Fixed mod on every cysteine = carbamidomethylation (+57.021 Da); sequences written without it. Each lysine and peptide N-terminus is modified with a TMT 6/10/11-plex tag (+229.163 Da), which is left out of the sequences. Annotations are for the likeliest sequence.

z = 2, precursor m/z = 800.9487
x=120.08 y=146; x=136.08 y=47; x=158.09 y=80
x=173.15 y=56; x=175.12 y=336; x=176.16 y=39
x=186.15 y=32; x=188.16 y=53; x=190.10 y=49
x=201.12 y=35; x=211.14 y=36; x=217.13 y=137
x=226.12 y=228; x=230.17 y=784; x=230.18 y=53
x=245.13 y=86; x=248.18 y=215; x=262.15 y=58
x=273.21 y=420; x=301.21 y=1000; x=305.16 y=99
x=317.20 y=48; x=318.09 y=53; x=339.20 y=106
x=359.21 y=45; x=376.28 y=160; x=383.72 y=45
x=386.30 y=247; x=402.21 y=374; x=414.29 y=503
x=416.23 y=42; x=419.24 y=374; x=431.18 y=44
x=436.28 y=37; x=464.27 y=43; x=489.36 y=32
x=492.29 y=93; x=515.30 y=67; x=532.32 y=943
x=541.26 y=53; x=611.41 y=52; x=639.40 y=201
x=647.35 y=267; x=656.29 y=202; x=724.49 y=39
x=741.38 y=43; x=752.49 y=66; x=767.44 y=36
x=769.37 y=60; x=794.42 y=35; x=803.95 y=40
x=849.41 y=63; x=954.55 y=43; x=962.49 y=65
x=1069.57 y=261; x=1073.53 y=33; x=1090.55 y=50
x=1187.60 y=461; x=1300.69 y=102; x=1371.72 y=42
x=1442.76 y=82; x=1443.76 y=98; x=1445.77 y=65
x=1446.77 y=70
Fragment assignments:
* 301.21 = b1
* 532.32 = y4
* 230.17 = tag ion
* 414.29 = b2
* 1187.60 = y10
* 273.21 = a1
* 402.21 = y3-NH3
* 419.24 = y3
* 175.12 = y1
* 647.35 = y5
* 1069.57 = b8
* 386.30 = a2
* 226.12 = int PQ
* 656.29 = int PQLSDD
* 639.40 = b4
* 120.08 = imm. F
* 217.13 = int PF-CO
* 339.20 = int LPQ
* 1300.69 = y11
* 305.16 = y2-NH3
* 245.13 = int PF
* 158.09 = y1-NH3
* 515.30 = y4-NH3
* 752.49 = b5
* 962.49 = y8
* 849.41 = y7
* 541.26 = int PQLSD
* 318.09 = int SDD
* 611.41 = a4
* 1090.55 = y9
* 431.18 = int LSDD
* 954.55 = b7
* 724.49 = a5
* 211.14 = int LP
* 201.12 = int LS
* 1073.53 = y9-NH3
Match: ALPQLSDDIPFR
Est. probability: 99%
PTMs: only the fixed ones
Elemental formula: C70[13C]4H118N17[15N]O21
Precursor mass error: +0.3 ppm
Bonds covered: 9 of 11
Observed mass: 1599.883 Da

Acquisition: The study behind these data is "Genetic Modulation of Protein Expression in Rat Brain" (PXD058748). Organism: Rattus norvegicus. Conditions of this sample: material: whole brain. For digestion, trypsin was used. Mass spectrometer Orbitrap Fusion, fragmentation HCD.